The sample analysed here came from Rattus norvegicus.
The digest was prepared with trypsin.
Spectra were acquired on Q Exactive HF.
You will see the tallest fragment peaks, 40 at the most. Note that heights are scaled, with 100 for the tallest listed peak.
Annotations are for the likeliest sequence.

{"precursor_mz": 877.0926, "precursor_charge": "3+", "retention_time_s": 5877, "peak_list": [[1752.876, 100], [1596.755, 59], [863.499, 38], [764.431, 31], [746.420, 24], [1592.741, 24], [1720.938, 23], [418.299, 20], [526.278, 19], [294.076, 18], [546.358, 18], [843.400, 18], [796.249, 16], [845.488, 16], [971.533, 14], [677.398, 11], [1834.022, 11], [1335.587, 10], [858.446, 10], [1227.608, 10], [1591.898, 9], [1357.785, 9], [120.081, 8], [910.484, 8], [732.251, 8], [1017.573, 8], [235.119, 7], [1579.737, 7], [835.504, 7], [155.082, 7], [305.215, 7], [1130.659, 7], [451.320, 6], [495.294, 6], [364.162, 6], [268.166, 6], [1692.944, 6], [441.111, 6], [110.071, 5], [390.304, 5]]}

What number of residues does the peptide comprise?
Residue count: 20.

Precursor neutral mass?
It is 2628.256 Da, since (m/z − 1.00728) × 3 gives that value.

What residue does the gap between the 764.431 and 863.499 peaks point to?
Gap of 99.068 observed, consistent with residue mass 99.068 for valine (V).

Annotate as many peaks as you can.
  110.071 imm. H
  155.082 int PG
  235.119 int PH
  268.166 int PGI
  294.076 y2
  305.215 cleaved tag
  364.162 int PHE
  390.304 a1
  418.299 b1
  441.111 y3
  495.294 int PGILN
  546.358 b2
  677.398 b3
  732.251 y6-CH4SO
  746.420 b4-H2O
  764.431 b4
  796.249 y6
  835.504 a5
  845.488 b5-H2O
  863.499 b5
  1017.573 b7
  1130.659 b8
  1357.785 b10
  1591.898 b12
  1692.944 a13
  1720.938 b13
  1834.022 b14

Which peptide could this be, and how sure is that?
(tmtpro)-LQMSVPGILNPHEIPEEM(ox)C(cam)D
Assignment confidence: 0.99
Apparently also in the isolation window: (tmtpro)-LTFEDTTDFFGR, charge 2, m/z 876.94; its peaks: y4 526.278, y7 843.400, b5 910.484, b8 1227.608, y11 1335.587